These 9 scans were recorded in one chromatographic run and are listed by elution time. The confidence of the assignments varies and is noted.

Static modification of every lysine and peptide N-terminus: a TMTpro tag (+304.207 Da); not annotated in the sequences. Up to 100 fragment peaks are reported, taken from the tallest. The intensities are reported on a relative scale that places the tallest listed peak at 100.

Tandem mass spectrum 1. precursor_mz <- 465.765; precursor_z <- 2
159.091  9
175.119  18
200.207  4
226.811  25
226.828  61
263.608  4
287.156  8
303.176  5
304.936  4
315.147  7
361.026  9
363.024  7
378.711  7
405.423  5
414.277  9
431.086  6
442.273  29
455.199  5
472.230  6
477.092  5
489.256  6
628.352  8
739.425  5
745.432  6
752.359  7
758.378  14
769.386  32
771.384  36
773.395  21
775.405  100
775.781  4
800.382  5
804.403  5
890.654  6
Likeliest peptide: no confident match

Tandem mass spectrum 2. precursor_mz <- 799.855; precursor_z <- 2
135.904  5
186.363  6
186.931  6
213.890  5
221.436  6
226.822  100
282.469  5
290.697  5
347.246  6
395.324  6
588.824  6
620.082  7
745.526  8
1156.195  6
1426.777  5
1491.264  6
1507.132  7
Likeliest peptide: unidentified

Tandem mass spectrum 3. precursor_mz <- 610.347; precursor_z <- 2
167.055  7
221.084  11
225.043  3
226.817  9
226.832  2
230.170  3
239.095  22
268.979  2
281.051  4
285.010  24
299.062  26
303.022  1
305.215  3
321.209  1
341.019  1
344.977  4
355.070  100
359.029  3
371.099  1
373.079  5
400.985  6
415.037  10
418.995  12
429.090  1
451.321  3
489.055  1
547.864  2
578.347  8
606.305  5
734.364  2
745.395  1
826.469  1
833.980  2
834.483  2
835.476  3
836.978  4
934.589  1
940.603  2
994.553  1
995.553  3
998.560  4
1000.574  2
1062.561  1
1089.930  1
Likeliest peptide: unidentified

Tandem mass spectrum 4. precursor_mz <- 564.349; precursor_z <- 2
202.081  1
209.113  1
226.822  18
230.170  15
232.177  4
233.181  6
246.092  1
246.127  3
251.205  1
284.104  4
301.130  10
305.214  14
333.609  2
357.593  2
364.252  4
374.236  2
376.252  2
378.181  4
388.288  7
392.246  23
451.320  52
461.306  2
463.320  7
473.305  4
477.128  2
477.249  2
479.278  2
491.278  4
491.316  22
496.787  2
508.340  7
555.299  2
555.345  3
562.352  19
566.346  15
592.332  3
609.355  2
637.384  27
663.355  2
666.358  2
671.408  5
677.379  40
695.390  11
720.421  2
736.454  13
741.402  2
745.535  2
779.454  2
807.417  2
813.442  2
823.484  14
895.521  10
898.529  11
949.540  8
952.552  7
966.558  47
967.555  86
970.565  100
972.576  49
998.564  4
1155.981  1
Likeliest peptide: unassigned

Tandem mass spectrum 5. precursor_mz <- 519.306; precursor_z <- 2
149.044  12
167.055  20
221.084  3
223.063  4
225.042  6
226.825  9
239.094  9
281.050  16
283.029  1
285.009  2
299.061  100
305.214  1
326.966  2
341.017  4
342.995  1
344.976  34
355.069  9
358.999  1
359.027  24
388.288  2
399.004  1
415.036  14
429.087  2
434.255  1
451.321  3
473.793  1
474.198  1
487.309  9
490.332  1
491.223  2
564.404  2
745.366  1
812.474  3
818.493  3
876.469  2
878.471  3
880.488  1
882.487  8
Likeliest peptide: no peptide assigned

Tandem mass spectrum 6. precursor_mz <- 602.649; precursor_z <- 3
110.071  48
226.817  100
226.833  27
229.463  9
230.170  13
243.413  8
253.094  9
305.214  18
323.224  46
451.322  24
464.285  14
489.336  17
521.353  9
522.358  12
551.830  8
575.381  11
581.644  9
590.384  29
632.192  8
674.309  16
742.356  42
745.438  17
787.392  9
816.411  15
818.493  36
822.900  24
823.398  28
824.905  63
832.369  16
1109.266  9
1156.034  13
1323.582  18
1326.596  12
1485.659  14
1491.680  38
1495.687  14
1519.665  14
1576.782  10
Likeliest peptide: no reliable match

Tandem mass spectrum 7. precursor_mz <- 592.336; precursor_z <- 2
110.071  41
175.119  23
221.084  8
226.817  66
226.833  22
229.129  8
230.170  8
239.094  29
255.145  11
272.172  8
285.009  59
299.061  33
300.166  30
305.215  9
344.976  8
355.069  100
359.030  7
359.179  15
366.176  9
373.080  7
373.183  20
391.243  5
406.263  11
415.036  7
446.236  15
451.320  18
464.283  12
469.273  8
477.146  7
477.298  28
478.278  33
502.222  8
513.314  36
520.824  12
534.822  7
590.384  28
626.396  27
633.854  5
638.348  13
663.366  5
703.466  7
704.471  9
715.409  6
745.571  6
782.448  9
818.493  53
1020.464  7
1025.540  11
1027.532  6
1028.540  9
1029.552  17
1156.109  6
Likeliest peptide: no peptide assigned

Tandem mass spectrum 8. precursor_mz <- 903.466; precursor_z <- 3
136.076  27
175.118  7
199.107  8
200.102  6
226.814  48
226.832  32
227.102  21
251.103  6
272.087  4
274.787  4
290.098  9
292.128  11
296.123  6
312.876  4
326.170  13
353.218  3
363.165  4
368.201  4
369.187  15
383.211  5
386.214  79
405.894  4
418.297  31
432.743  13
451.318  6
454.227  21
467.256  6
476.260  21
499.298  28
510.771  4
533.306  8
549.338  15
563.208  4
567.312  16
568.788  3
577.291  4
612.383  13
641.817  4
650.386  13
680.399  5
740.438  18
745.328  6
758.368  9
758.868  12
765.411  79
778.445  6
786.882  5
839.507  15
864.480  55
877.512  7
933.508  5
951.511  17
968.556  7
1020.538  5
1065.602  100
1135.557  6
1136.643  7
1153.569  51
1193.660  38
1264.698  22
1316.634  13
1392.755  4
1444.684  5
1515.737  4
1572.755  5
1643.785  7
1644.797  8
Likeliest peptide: IMTDVSSDYQAGAPEVQIIPNR (99%)
Order not fixed by the main ion series: S7-D8, P20-N21
Matched peaks: y1 = 175.12; y3 = 386.21; y4 = 499.30; y5 = 612.38; y6 = 740.44; y7 = 839.51; y8 = 968.56; y9 = 1065.60; y9^2 = 533.31; y10 = 1136.64; y11 = 1193.66; y12 = 1264.70; y13 = 1392.76; b1 = 418.30; b2 = 549.34; b3 = 650.39; b4 = 765.41; b5 = 864.48; b6 = 951.51; b8 = 1153.57; b9 = 1316.63; b10 = 1444.68; b11 = 1515.74; b12 = 1572.76; b13 = 1643.79; y3-H2O = 368.20; y3-NH3 = 369.19; y8-NH3^2 = 476.26; b6-H2O = 933.51; b7-H2O = 1020.54; b8-H2O = 1135.56; PE-CO internal = 199.11; QA internal = 200.10; PE internal = 227.10; SSD-H2O internal = 272.09; SSD internal = 290.10; YQ internal = 292.13; PEV internal = 326.17; YQA internal = 363.17; PEVQ internal = 454.23; PEVQI internal = 567.31; PEVQII internal = 680.40; imm Y = 136.08; b13 iso1 = 1644.80

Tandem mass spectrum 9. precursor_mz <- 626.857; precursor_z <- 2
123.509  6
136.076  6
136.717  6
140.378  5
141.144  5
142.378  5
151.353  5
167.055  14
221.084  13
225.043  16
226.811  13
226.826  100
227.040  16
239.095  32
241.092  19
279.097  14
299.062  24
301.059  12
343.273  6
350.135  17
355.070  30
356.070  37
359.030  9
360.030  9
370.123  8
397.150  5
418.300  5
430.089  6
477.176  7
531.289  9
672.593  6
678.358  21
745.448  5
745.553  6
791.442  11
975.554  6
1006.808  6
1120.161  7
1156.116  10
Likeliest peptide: unknown

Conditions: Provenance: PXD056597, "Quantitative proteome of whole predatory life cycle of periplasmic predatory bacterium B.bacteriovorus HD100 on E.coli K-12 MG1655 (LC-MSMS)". Sample: Bdellovibrio bacteriovorus HD100. Recorded for this sample: strain: HD100 and K-12 MG1655; material: cell pellet; genotype: wild type; medium: Ca/HEPES buffer. Digestion: trypsin. Acquired on Orbitrap Fusion Lumos.